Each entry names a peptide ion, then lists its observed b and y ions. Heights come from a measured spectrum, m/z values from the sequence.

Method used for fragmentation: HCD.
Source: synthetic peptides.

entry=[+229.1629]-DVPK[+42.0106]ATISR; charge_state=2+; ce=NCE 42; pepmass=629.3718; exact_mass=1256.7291
# m/e,Relative intensity,label
345.197,100,b1
444.266,42,b2
175.119,38,y1
814.478,16,y7
711.424,15,b4
913.547,14,y8
356.216,8,b4++
782.461,8,b5
262.151,7,y2
547.320,6,y5
883.509,6,b6
476.283,5,y4
442.258,4,b6++
541.318,4,b3
375.235,3,y3
542.316,3,b8++
717.425,3,y6
407.743,2,y7++

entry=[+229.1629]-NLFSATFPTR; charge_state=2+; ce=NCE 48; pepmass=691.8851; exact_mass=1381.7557
# m/e,Relative intensity,label
344.213,100,b1
175.119,80,y1
457.297,43,b2
691.398,25,b4
373.219,23,y3
604.366,23,b3
762.435,13,b5
520.288,7,y4
863.482,5,b6
276.167,4,y2
779.405,4,y7
621.336,3,y5
926.473,3,y8
1039.557,2,y9

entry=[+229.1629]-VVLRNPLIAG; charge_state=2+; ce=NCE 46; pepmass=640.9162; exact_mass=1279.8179
# m/e,Relative intensity,label
428.307,100,b2
541.391,63,b3
329.239,57,b1
454.798,28,b6++
406.271,22,b5++
952.594,22,y9
511.340,13,b7++
147.076,10,y2
697.492,10,b4
811.535,8,b5
853.525,8,y8
1021.672,8,b7
470.297,5,y5
567.882,5,b8++
740.441,5,y7

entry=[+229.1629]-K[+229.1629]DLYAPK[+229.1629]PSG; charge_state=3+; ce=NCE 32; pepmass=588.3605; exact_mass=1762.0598
# m/e,Relative intensity,label
351.731,100,b2++
588.827,85,y9++
525.323,50,b5++
714.435,49,y5
489.805,46,b4++
408.273,26,b3++
260.124,22,y3
785.472,15,y6
752.479,12,b7++
1061.619,12,y8
1049.640,9,b5
163.071,8,y2
294.218,8,b1++
617.382,6,y4
948.535,6,y7
702.455,5,b2
978.602,5,b4
357.721,4,y5++
573.850,4,b6++
1176.646,3,y9
393.240,2,y6++
815.539,2,b3

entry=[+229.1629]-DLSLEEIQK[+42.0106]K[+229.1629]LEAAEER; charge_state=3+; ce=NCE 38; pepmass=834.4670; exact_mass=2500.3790
# m/e,Relative intensity,label
304.162,100,y2
345.197,73,b1
175.119,70,y1
916.482,58,b6
1174.663,56,y8
575.278,43,y5
842.998,42,b10++
787.440,40,b5
964.061,37,b12++
545.313,36,b3
1079.102,30,y16++
1099.620,30,b15++
793.459,28,y11++
658.397,27,b4
817.405,27,y7
458.281,25,b2
1164.141,25,b16++
999.580,21,b13++
704.321,20,y6
899.540,20,b11++
1029.567,19,b7
1035.098,18,b14++
672.888,17,y9++
1022.560,17,y15++
1157.625,17,b8
922.502,16,y13++
736.917,15,y10++
857.980,14,y12++
504.241,13,y4
587.835,12,y8++
979.044,12,y14++
433.204,9,y3
1344.768,8,y9
1327.731,7,b9
664.369,6,b9++